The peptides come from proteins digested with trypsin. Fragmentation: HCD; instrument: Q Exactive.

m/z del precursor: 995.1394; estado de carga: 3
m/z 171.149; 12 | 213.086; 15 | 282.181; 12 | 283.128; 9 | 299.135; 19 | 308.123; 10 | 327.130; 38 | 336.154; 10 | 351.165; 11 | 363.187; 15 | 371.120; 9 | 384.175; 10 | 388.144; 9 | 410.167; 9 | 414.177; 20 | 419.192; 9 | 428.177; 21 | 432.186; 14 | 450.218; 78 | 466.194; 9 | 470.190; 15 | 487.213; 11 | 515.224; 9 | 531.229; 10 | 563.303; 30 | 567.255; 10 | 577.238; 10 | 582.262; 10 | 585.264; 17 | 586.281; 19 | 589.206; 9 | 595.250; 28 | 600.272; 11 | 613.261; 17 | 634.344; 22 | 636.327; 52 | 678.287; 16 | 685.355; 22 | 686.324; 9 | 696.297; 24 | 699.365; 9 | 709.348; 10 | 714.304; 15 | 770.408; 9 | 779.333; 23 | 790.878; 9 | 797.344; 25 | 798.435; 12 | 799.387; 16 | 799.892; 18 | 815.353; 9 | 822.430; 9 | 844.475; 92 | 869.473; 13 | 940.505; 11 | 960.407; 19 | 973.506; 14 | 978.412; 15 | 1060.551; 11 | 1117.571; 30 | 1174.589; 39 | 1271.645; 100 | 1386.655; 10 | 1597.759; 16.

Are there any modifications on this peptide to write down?
The answer is no.

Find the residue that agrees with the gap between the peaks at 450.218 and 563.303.
A difference of 113.085 is observed; it matches leucine or isoleucine (L/I), residue mass 113.084.

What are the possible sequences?
VVQGSDVLAADSDEPDNPGGSEPLAISSEK
Conf.: 0.99
Competing matches: none close

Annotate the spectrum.
- 171.149: a2
- 213.086: int(PD)
- 282.181: int(PLA)
- 299.135: int(PGGS)
- 327.130: int(PDN)
- 363.187: y3
- 388.144: int(QGSD)
- 428.177: int(PGGSE)
- 450.218: y4
- 563.303: y5
- 586.281: b6
- 634.344: y6
- 636.327: y13(2+)
- 685.355: b7
- 790.878: y16-NH3(2+)
- 798.435: b8
- 799.387: y16(2+)
- 799.892: y16(2+) isotope
- 844.475: y8
- 869.473: b9
- 940.505: b10
- 973.506: y9
- 1060.551: y10
- 1117.571: y11
- 1174.589: y12
- 1271.645: y13
- 1597.759: y16

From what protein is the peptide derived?
Senataxin (Setx, A0A8I5ZYQ6), residues 1367 to 1396.

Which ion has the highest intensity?
The peak at m/z 1271.645 is the ion y13, which here means the last 13 residues (PGGSEPLAISSEK), charge 1+.